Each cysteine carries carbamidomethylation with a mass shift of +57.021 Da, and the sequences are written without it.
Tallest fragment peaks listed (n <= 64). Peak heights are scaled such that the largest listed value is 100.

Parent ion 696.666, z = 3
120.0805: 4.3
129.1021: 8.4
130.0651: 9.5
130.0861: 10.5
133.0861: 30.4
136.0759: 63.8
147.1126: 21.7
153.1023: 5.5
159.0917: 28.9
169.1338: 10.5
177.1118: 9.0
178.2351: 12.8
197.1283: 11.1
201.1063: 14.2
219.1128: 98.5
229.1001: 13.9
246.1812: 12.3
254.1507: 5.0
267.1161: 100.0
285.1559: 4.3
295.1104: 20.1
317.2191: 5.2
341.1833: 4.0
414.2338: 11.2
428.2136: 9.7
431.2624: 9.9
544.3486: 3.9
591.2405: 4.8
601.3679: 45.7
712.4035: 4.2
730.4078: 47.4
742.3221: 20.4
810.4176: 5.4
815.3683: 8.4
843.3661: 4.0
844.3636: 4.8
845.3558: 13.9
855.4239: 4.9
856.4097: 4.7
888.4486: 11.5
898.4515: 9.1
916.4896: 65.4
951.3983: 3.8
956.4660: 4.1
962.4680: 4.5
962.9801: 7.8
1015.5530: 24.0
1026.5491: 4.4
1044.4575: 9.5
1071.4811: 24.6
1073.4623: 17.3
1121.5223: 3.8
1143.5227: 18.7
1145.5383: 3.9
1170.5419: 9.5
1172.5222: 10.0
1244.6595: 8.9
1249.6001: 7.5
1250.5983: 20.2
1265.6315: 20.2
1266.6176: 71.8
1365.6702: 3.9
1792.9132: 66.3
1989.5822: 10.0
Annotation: none made
Peptide call: unassigned
Observed mass: 2086.976 Da

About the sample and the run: Organisms in this study: Spodoptera frugiperda and Trichoplusia ni. Digestion enzyme: trypsin. Note that fragments of known charge are reported as if singly charged.